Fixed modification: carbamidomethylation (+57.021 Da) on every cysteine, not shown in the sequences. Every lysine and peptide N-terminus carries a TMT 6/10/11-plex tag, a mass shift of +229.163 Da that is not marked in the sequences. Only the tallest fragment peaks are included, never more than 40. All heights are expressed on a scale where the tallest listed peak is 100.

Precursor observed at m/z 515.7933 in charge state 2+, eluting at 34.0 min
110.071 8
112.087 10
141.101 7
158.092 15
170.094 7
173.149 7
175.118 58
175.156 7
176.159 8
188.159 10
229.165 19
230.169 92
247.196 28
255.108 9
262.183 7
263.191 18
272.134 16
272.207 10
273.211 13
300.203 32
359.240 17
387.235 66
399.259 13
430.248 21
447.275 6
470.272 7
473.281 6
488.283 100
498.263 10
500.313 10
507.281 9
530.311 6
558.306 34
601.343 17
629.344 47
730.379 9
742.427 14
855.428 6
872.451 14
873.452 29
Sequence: AEQALNR
P(correct): 99%
Other candidates: none close
Calculated monoisotopic mass: 1029.5770 Da
Mass error: -4.8 ppm
Intensity explained: 45%
Source protein: tRNA-dihydrouridine(47) synthase [NAD(P)(+)]-like (Dus3l, Q91XI1)
Organism: Mus musculus
Peak annotations:
immonium R-NH3	112.087
y1-NH3	158.092
y1	175.118
intact tag	230.169
y2-NH3	272.134
a1	273.211
b2	430.248
y4	473.281
p-NH3²⁺	507.281
a3	530.311
b3	558.306
y5	601.343
b4	629.344
y6	730.379
b5	742.427

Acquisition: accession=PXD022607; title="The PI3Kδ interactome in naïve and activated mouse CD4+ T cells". This one is from Mus musculus. The sample: material: CD4+ T cell blasts; extract: streptavidin affinity purification; mixed: p110δ-AviTag vs control pull-down, unstimulated vs TCR-stimulated. enzyme=trypsin. These are HCD spectra acquired on Q Exactive Plus.